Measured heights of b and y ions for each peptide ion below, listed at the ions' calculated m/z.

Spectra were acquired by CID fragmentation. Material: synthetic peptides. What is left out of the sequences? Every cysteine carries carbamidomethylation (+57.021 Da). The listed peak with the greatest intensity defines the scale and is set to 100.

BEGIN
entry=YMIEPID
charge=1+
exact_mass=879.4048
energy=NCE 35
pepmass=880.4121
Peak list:
247.129[1] y(2),295.111[8] b(2),344.182[100] y(3),408.195[7] b(3),473.224[19] y(4),537.238[40] b(4)
586.308[9] y(5),634.291[8] b(5),717.349[3] y(6),747.375[52] b(6)
END

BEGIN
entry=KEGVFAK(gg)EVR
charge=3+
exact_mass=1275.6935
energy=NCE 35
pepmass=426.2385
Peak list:
158.087[1] b(3)(2+),175.119[25] y(1),258.145[12] b(2),274.187[70] y(2),281.155[2] b(5)(2+),315.166[2] b(3)
316.674[3] b(6)(2+),323.188[60] y(4)(2+),358.706[78] y(5)(2+),403.230[100] y(3),414.235[43] b(4),432.240[11] y(6)(2+)
437.743[14] b(7)(2+),481.775[3] y(7)(2+),502.264[22] b(8)(2+),510.285[10] y(8)(2+),551.798[21] b(9)(2+),561.303[46] b(5)
574.807[26] y(9)(2+),632.340[43] b(6),645.368[35] y(4),716.405[13] y(5),863.473[2] y(6),874.478[1] b(7)
END

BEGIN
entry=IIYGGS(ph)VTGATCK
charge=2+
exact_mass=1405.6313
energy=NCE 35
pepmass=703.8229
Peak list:
227.175[8] b(2),307.143[5] y(2),390.239[6] b(3),408.191[13] y(3),447.260[4] b(4),479.228[3] y(4)
480.696[3] y(9)(2+),504.282[1] b(5),509.207[1] y(10)(2+),536.250[16] y(5),590.739[100] y(11)(2+),637.297[29] y(6)
647.281[17] y(12)(2+),671.280[5] b(6),736.366[3] y(7),770.348[1] b(7),871.396[1] b(8),903.364[4] y(8)
960.386[8] y(9),999.455[1] b(10),1017.407[21] y(10),1180.470[27] y(11),1260.533[25] b(12)
END

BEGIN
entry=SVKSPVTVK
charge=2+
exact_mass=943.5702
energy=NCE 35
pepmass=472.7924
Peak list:
147.113[4] y(1),187.108[7] b(2),246.181[3] y(2),315.203[3] b(3),347.229[5] y(3),379.742[100] y(7)(2+)
402.235[9] b(4),429.276[6] y(8)(2+),446.297[5] y(4),543.350[34] y(5),598.356[3] b(6),630.382[79] y(6)
699.404[4] b(7),758.477[53] y(7),798.472[7] b(8)
END

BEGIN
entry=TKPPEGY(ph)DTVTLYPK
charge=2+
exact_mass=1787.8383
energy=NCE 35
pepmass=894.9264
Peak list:
407.229[3] y(3),621.361[2] y(5),635.274[1] b(11)(2+),731.829[2] y(12)(2+),780.355[100] y(13)(2+),821.477[2] y(7)
821.874[1] b(14)(2+),844.403[1] y(14)(2+),968.376[1] b(8),1236.555[2] y(10),1382.624[2] b(12),1462.650[2] y(12)
1545.687[6] b(13),1559.703[3] y(13)
END

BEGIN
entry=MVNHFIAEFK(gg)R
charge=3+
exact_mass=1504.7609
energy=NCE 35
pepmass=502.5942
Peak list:
175.119[8] y(1),209.132[1] y(2)(2+),231.116[8] b(2),282.666[18] y(3)(2+),315.147[6] b(5)(2+),345.159[2] b(3)
347.188[13] y(4)(2+),371.689[16] b(6)(2+),382.706[32] y(5)(2+),407.207[14] b(7)(2+),417.257[36] y(2),439.248[6] y(6)(2+)
471.729[23] b(8)(2+),482.218[12] b(4),512.782[4] y(7)(2+),545.263[9] b(9)(2+),564.325[76] y(3),581.312[6] y(8)(2+)
629.286[28] b(5),638.333[100] y(9)(2+),666.332[13] b(10)(2+),687.867[42] y(10)(2+),693.368[51] y(4),742.370[35] b(6)
764.405[53] y(5),813.408[24] b(7),877.489[3] y(6),942.450[13] b(8),1024.557[1] y(7),1089.519[2] b(9)
END

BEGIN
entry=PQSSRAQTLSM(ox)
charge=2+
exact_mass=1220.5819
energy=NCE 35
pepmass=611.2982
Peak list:
226.119[19] b(2),253.085[65] y(2),313.151[6] b(3),366.169[14] y(3),378.193[4] b(7)(2+),400.183[1] b(4)
428.717[9] b(8)(2+),455.227[1] y(8)(2+),467.217[24] y(4),485.259[20] b(9)(2+),528.775[42] b(10)(2+),556.284[13] b(5)
562.772[7] y(10)(2+),595.276[5] y(5),627.321[8] b(6),666.313[5] y(6),755.379[51] b(7),822.414[5] y(7)
856.427[19] b(8),909.446[8] y(8),969.511[100] b(9),996.478[48] y(9),1056.543[27] b(10),1124.536[2] y(10)
END

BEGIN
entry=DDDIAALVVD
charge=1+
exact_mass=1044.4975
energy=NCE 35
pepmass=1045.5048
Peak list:
516.303[2] y(5),587.340[3] y(6),601.246[6] b(6),700.424[6] y(7),714.330[28] b(7),813.399[100] b(8)
912.467[94] b(9),930.478[5] y(9)
END

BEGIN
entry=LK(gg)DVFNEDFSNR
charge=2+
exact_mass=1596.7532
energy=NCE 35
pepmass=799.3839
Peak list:
289.162[3] y(2),356.229[16] b(2),376.194[17] y(3),471.256[18] b(3),514.725[1] y(8)(2+),523.262[40] y(4)
570.325[22] b(4),611.791[1] b(9)(2+),621.773[2] y(10)(2+),638.289[31] y(5),712.328[2] b(11)(2+),717.393[29] b(5)
742.842[37] y(11)(2+),767.332[33] y(6),831.436[8] b(6),881.375[51] y(7),960.479[12] b(7),1028.443[81] y(8)
1075.505[18] b(8),1127.512[37] y(9),1222.574[14] b(9),1242.539[100] y(10),1309.606[4] b(10),1423.649[4] b(11)
END

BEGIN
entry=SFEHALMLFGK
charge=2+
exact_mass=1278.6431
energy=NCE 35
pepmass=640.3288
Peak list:
204.134[14] y(2),235.108[11] b(2),351.203[33] y(3),364.150[3] b(3),458.757[83] y(8)(2+),464.287[27] y(4)
465.231[7] b(8)(2+),501.209[24] b(4),523.279[38] y(9)(2+),538.765[1] b(9)(2+),572.246[41] b(5),595.327[40] y(5)
596.813[21] y(10)(2+),685.330[27] b(6),708.411[68] y(6),779.448[100] y(7),816.371[29] b(7),916.507[63] y(8)
929.455[39] b(8),1045.550[33] y(9),1076.523[29] b(9),1133.545[11] b(10)
END

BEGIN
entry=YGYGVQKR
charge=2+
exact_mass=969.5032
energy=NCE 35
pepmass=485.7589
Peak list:
175.119[23] y(1),221.092[25] b(2),265.674[2] y(4)(2+),294.185[10] y(5)(2+),303.214[15] y(2),375.716[38] y(6)(2+)
384.155[8] b(3),398.703[2] b(7)(2+),431.272[52] y(3),441.177[8] b(4),530.341[23] y(4),540.245[4] b(5)
587.362[100] y(5),668.304[2] b(6),750.426[15] y(6),807.447[8] y(7)
END

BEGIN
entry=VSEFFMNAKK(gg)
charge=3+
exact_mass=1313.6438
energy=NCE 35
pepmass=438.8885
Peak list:
187.108[20] b(2),230.648[2] y(3)(2+),261.156[6] y(1),287.669[11] y(4)(2+),316.150[4] b(3),353.189[17] y(5)(2+)
389.251[7] y(2),426.723[28] y(6)(2+),460.288[9] y(3),463.219[5] b(4),500.258[32] y(7)(2+),527.755[2] b(9)(2+)
564.779[88] y(8)(2+),574.331[21] y(4),608.295[100] y(9)(2+),610.287[10] b(5),705.371[9] y(5),741.328[2] b(6)
852.440[4] y(6)
END

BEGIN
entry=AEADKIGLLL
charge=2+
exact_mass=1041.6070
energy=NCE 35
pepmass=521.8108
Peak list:
201.087[39] b(2),245.186[23] y(2),272.124[7] b(3),314.669[3] b(6)(2+),358.270[1] y(3),387.151[8] b(4)
399.721[3] b(8)(2+),415.292[6] y(4),421.771[3] y(8)(2+),456.263[37] b(9)(2+),486.292[3] y(9)(2+),515.246[4] b(5)
528.376[4] y(5),628.330[13] b(6),656.471[5] y(6),685.352[4] b(7),771.497[19] y(7),798.436[46] b(8)
842.535[100] y(8),911.520[23] b(9)
END